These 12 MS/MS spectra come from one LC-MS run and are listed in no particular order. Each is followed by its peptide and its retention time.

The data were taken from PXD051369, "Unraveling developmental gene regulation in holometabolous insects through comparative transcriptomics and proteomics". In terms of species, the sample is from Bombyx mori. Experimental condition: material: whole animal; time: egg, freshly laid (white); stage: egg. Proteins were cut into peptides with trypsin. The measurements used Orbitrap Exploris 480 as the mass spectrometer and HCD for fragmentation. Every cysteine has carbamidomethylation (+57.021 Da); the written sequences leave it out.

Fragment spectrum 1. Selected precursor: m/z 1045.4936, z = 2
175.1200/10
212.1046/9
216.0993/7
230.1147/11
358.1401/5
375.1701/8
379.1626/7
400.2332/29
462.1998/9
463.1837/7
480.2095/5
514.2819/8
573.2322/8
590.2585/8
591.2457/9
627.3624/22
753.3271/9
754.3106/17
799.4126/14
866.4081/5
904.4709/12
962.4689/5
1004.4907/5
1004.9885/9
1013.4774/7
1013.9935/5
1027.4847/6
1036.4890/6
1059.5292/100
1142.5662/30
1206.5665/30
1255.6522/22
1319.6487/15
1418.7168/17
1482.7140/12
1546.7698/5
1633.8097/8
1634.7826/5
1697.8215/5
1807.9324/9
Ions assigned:
y1	175.1200
y4	400.2332
y5	514.2819
y6	627.3624
y8	799.4126
y9	962.4689
y10	1059.5292
y11	1206.5665
y12	1319.6487
y13	1482.7140
y15	1697.8215
b2	230.1147
b4	480.2095
y11-CH4SO	1142.5662
y12-CH4SO	1255.6522
y13-CH4SO	1418.7168
y14-CH4SO	1546.7698
y15-CH4SO	1633.8097
b2-H2O	212.1046
b3-H2O	375.1701
b4-H2O	462.1998
b4-NH3	463.1837
b5-H2O	590.2585
b5-NH3	591.2457
b6-H2O	753.3271
b6-NH3	754.3106
b7-H2O	866.4081
precursor-H2O^2	1036.4890
int(SQ)	216.0993
int(YSQ)	379.1626
Best match: QTYSQYIM[+15.9949]PYGDLNPGAR
Estimated probability: 99%
Retention time: 87.5 min

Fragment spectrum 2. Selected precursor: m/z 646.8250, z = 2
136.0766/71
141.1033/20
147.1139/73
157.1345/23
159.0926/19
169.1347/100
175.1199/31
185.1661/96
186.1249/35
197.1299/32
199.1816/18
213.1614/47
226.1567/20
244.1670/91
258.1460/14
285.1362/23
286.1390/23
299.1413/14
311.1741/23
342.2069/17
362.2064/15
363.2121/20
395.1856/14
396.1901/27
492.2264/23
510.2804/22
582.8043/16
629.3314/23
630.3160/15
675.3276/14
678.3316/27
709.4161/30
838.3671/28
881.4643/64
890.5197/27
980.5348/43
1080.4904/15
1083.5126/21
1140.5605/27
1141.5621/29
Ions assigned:
y1	147.1139
y4	492.2264
y6	678.3316
y7	838.3671
y9	1080.4904
b2	213.1614
b3	342.2069
a2	185.1661
int(SVA)	258.1460
Best match: VLELCSVACNK
Estimated probability: 99%
Retention time: 67.5 min

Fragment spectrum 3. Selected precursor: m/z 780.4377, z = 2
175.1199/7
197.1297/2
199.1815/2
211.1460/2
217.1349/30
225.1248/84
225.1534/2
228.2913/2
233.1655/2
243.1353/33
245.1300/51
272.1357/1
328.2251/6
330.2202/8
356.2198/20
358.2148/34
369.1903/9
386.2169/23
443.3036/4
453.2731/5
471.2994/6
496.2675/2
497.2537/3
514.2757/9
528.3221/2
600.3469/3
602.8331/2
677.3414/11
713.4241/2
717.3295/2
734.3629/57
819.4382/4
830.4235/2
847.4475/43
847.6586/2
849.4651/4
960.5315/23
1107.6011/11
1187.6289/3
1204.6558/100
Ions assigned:
y1	175.1199
y3	386.2169
y4	514.2757
y5	677.3414
y6	734.3629
y7	847.4475
y8	960.5315
y9	1107.6011
y10	1204.6558
y10^2	602.8331
b2	243.1353
b3	356.2198
b4	453.2731
b5	600.3469
b6	713.4241
y2-NH3	272.1357
y3-NH3	369.1903
y4-H2O	496.2675
y4-NH3	497.2537
y6-NH3	717.3295
y7-NH3	830.4235
y10-NH3	1187.6289
b2-H2O	225.1248
a3	328.2251
int(LP)	211.1460
int(PF-CO)	217.1349
int(PF)	245.1300
int(LPF)	358.2148
int(LLPF)	471.2994
int(PFILG)	528.3221
Best match: [+42.0106]-SLLPFILGYQPNR
Estimated probability: 99%
Retention time: 115.0 min

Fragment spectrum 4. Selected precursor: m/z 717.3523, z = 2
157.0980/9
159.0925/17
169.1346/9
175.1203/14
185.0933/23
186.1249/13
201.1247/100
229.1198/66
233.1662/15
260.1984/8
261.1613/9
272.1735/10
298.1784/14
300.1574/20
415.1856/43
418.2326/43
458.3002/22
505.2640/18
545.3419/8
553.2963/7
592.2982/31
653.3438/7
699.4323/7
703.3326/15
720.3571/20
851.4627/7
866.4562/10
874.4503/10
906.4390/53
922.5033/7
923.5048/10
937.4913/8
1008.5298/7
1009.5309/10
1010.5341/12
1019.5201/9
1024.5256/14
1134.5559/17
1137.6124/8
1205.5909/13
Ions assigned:
y4	418.2326
y5	505.2640
y6	592.2982
y7	720.3571
y8	906.4390
y9	1019.5201
y10	1134.5559
y11	1205.5909
b2	229.1198
b3	300.1574
b4	415.1856
y7-NH3	703.3326
a2	201.1247
int(SP-CO)	157.0980
int(SP)	185.0933
imm(W)	159.0925
Best match: DLADIWQSSPSSK
Estimated probability: 99%
Retention time: 89.0 min

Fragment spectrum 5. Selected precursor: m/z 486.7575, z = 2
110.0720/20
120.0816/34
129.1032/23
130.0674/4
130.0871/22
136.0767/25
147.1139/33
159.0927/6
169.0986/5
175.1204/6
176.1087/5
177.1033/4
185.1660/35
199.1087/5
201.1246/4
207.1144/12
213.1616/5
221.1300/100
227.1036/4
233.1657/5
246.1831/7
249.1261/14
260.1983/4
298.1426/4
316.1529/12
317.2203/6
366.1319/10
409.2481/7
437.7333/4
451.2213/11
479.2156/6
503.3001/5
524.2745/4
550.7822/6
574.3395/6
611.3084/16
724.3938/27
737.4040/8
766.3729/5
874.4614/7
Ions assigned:
y1	147.1139
y2	246.1831
y3	409.2481
y4	524.2745
y5	611.3084
y6	724.3938
b2	249.1261
y1-H2O	129.1032
y1-NH3	130.0871
a2	221.1300
int(LS)	201.1246
int(LSD-H2O)	298.1426
int(LSD)	316.1529
int(SDY)	366.1319
int(LSDY)	479.2156
imm(F)	120.0816
imm(Y)	136.0767
Best match: TFLSDYVK
Estimated probability: 99%
Probably co-isolated: VIGSPEHYAWGIK, 3+, precursor 486.26. Ions: b2 213.1616, y2 260.1983, y3 317.2203, y4 503.3001, y5 574.3395, y6 737.4040, y7 874.4614
Retention time: 79.3 min

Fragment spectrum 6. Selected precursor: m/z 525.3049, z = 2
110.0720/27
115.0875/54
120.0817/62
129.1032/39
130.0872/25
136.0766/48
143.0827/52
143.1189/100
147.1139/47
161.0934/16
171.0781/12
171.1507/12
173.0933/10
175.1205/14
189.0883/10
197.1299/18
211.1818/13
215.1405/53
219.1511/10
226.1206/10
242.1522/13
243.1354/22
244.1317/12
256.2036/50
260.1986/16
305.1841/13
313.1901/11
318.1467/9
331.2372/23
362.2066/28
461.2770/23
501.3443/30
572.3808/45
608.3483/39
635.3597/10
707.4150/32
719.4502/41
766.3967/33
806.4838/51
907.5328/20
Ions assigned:
y1	147.1139
y2	260.1986
y3	331.2372
y5	501.3443
y6	572.3808
y7	719.4502
y8	806.4838
y9	907.5328
b2	143.0827
b3	244.1317
y1-H2O	129.1032
y1-NH3	130.0872
b3-H2O	226.1206
a2	115.0875
int(TS-CO)	161.0934
int(TS-H2O)	171.0781
int(AT)	173.0933
int(TS)	189.0883
int(AGL)	242.1522
int(AGLA)	313.1901
imm(F)	120.0817
Best match: AATSFAGLALK
Estimated probability: 99%
Retention time: 82.5 min

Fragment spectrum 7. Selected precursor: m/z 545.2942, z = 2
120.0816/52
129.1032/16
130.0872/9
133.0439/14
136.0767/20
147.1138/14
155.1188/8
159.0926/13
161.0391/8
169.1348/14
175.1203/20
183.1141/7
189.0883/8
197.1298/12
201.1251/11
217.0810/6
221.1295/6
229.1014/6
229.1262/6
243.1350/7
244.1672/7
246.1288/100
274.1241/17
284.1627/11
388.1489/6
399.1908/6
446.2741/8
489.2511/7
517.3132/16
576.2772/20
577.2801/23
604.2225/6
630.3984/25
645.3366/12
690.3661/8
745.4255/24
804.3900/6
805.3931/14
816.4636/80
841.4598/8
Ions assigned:
y1	175.1203
y4	446.2741
y5	517.3132
y6	630.3984
y7	745.4255
y8	816.4636
b2	274.1241
a1	133.0439
a2	246.1288
int(SL-H2O)	183.1141
int(SL)	201.1251
Best match: CIADLASLAR
Estimated probability: 99%
Retention time: 86.7 min

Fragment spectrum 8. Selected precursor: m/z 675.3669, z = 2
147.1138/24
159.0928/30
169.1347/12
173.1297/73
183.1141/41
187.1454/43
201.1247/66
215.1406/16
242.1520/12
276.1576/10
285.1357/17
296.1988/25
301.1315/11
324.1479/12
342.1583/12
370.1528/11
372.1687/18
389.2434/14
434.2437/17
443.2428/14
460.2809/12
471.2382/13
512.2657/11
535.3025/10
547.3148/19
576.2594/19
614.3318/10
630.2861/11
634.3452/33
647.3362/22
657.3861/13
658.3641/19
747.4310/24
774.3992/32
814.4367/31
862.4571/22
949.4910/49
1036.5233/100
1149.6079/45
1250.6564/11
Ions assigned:
y1	147.1138
y2	276.1576
y3	389.2434
y4	460.2809
y5	547.3148
y6	634.3452
y7	747.4310
y8	862.4571
y9	949.4910
y10	1036.5233
y11	1149.6079
y12	1250.6564
b2	201.1247
b2-H2O	183.1141
b3-H2O	296.1988
a2	173.1297
int(TL-CO)	187.1454
int(TL)	215.1406
Best match: VTLSSDLSSALEK
Estimated probability: 99%
Retention time: 83.3 min

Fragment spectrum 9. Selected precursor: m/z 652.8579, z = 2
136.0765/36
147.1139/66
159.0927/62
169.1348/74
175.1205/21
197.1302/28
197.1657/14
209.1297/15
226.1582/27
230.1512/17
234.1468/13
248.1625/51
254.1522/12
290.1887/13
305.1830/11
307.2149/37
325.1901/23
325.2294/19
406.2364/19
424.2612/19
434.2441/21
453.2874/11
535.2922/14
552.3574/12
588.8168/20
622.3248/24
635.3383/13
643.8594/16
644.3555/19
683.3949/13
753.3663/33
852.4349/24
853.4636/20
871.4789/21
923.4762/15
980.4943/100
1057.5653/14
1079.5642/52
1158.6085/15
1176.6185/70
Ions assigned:
y1	147.1139
y2	248.1625
y3	434.2441
y4	535.2922
y5	622.3248
y6	753.3663
y7	852.4349
y8	923.4762
y9	980.4943
y10	1079.5642
y11	1176.6185
y11^2	588.8168
b2	226.1582
b3	325.2294
b5	453.2874
b6	552.3574
b7	683.3949
b9	871.4789
b10	1057.5653
b11	1158.6085
y2-H2O	230.1512
b2-NH3	209.1297
b3-H2O	307.2149
b9-H2O	853.4636
precursor-H2O^2	643.8594
int(PV-CO)	169.1348
int(PV)	197.1302
int(PVG)	254.1522
int(PVGA)	325.1901
int(PVGAV)	424.2612
imm(W)	159.0927
precursor-H2O^2 M+1	644.3555
Best match: KPVGAVMSTWTK
Estimated probability: 99%
Retention time: 57.7 min

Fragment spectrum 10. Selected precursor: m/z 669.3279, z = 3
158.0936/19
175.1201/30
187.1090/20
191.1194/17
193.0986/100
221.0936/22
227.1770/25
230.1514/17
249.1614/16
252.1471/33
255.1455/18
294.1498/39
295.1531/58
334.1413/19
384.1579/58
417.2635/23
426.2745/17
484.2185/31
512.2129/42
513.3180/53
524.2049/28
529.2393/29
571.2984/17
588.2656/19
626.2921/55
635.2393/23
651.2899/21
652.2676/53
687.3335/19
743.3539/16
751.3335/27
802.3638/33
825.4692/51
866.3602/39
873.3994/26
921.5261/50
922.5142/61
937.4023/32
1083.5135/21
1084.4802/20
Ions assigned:
y2	294.1498
y4	524.2049
y5	652.2676
y6	751.3335
y7	866.3602
y8	937.4023
y9	1084.4802
b2	221.0936
b3	384.1579
b8	922.5142
y2-CH4SO	230.1514
y5-CH4SO	588.2656
y5-NH3	635.2393
y6-CH4SO	687.3335
y7-CH4SO	802.3638
y8-CH4SO	873.3994
a2	193.0986
int(FAD)	334.1413
int(KPTV)	426.2745
Best match: GYYIKPTVFADVQDDM[+15.9949]K
Estimated probability: 99%
Retention time: 86.0 min

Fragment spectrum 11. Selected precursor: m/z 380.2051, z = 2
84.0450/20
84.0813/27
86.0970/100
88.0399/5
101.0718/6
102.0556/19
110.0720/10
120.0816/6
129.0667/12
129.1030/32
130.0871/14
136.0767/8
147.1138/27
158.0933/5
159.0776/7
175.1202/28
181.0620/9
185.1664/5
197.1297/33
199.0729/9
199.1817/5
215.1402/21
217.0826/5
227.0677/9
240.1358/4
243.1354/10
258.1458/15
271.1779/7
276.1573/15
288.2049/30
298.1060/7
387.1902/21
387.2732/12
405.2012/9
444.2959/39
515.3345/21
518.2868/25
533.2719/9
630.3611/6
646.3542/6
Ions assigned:
y1	175.1202
y2	288.2049
y3	387.2732
y4	444.2959
y5	515.3345
y6	630.3611
y1-NH3	158.0933
y2-NH3	271.1779
b2-H2O	227.0677
b3-H2O	298.1060
a1	102.0556
a2	217.0826
int(AG-CO)	101.0718
int(AG)	129.0667
imm(E-H2O)	84.0450
imm(L/I)	86.0970
imm(D)	88.0399
Best match: EDAGVLR
Estimated probability: 99%
Retention time: 33.8 min

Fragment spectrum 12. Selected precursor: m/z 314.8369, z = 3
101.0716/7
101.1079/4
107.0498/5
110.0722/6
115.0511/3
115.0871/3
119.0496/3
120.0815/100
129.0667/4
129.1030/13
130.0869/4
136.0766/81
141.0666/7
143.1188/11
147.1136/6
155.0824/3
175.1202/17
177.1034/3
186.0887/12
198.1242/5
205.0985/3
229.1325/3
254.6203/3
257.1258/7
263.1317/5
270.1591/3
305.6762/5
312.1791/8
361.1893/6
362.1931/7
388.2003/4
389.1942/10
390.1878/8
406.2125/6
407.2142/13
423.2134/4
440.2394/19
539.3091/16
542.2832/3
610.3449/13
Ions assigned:
y1	175.1202
y2	312.1791
y3	440.2394
y4	539.3091
y4^2	270.1591
y5	610.3449
y5^2	305.6762
b2	205.0985
y3-NH3	423.2134
y7-NH3^2	361.1893
a2	177.1034
int(GG)	115.0511
int(GA)	129.0667
int(GGA)	186.0887
int(GGAA)	257.1258
imm(Q)	101.0716
imm(H)	110.0722
imm(F)	120.0815
Best match: FGGAAVQHR
Estimated probability: 99%
Retention time: 25.0 min